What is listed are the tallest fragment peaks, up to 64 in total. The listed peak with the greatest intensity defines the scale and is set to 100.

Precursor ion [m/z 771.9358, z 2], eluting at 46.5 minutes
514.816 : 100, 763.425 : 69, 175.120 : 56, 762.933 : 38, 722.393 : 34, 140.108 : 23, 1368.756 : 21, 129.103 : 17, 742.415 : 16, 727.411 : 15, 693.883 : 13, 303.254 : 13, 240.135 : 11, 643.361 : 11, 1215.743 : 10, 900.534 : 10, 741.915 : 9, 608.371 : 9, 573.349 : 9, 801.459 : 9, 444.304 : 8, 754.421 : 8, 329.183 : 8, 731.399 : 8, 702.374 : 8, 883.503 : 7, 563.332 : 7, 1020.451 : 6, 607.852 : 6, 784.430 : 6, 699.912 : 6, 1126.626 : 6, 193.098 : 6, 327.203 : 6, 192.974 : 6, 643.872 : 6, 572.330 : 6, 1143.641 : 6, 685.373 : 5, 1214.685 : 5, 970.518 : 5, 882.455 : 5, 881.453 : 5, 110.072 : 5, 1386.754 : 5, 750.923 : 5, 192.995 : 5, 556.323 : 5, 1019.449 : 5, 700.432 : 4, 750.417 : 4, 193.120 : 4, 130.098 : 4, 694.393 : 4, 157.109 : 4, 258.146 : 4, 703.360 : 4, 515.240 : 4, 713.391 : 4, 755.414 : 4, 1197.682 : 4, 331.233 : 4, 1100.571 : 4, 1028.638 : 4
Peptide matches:
1. GSLAADKVVEEIRR (almost certain)
Mods: none | Monoisotopic mass: 1541.8526 Da | Precursor error: +2.9 ppm | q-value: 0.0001 | Protein match: Peroxisomal multifunctional enzyme type 2 (HSD17B4, P51659) | Species: Homo sapiens | Order taken from the database: G1-S2, V9-E10, I12-R13
Assigned peaks: y1-H2O at 157.109, y1 at 175.120, b3-H2O at 240.135, b3 at 258.146, b4 at 329.183, y3 at 444.304, y8^2 at 514.816, b6 at 515.240, y4-NH3 at 556.323, y9-H2O^2 at 563.332, y9^2 at 572.330, y4 at 573.349, y10^2 at 607.852, y11^2 at 643.361, y5-NH3 at 685.373, y12^2 at 699.912, b8 at 742.415, prec-H2O^2 at 762.933, prec-NH3^2 at 763.425, y6-NH3 at 784.430, y6 at 801.459, y7-NH3 at 883.503, y7 at 900.534, b10 at 970.518, y8 at 1028.638, y9-NH3 at 1126.626, y9 at 1143.641, y10-NH3 at 1197.682, y10 at 1214.685, b13 at 1368.756

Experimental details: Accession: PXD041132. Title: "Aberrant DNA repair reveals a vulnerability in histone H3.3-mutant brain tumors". Sampled organism(s): Homo sapiens. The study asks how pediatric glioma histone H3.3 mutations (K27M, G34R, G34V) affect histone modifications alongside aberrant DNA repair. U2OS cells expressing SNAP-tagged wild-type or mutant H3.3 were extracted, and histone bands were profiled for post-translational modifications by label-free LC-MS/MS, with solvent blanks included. Total extracts run on SDS-PAGE; histone and SNAP-H3.3 bands excised, propionylated, trypsin digested, C8 StageTip cleaned; C18 nanoLC 50-min gradient, Q Exactive HF DDA top10. Sample details: strain: U2OS; material: cells (histone gel bands from total extract). Proteins were cut into peptides with trypsin. Instrument: Q Exactive HF, HCD.